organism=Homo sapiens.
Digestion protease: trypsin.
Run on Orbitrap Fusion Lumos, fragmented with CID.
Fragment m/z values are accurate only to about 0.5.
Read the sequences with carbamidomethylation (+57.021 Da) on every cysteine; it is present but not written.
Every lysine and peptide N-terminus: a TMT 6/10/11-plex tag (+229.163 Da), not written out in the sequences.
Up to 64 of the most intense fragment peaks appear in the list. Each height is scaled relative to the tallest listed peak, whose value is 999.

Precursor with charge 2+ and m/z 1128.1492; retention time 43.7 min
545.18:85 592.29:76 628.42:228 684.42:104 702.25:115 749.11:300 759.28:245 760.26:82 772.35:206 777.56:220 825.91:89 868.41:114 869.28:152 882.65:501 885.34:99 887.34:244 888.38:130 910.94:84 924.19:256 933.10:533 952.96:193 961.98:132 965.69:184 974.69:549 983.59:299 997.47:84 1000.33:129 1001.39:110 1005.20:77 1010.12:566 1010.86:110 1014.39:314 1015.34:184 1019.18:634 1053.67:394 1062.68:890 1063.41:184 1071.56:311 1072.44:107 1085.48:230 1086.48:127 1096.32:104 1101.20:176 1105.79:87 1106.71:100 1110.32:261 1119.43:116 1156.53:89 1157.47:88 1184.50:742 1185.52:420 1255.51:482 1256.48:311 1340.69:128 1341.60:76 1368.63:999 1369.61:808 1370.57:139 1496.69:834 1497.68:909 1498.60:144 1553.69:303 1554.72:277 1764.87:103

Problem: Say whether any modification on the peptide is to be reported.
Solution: None to report.

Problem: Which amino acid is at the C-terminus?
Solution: L/I = leucine or isoleucine.

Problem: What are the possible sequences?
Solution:
* GSRIEIEAVAIQGPLTTASL (confidence 99%)

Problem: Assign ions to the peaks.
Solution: b10^2 628.42, y7 702.25, y8 759.28, y8 iso1 760.26, b5 772.35, b14^2 825.91, b6-NH3 868.41, y9-H2O 869.28, b15^2 882.65, b6 885.34, y9 887.34, y9 iso1 888.38, b16^2 933.10, b17^2 983.59, b7-NH3 997.47, y10 1000.33, b7 1014.39, b7 iso1 1015.34, b18^2 1019.18, b19^2 1062.68, y11 1071.56, y11 iso1 1072.44, b8 1085.48, b8 iso1 1086.48, a9 1156.53, b9 1184.50, b9 iso1 1185.52, b10 1255.51, b10 iso1 1256.48, a11 1340.69, b11 1368.63, b11 iso1 1369.61, y14 1370.57, b12 1496.69, b12 iso1 1497.68, b13 1553.69, b13 iso1 1554.72

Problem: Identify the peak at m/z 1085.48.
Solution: m/z 1085.48, ion b8, the first 8 residues (GSRIEIEA), charge 1+.

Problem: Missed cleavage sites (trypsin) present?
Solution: No cut occurred after R3, so the count is 1.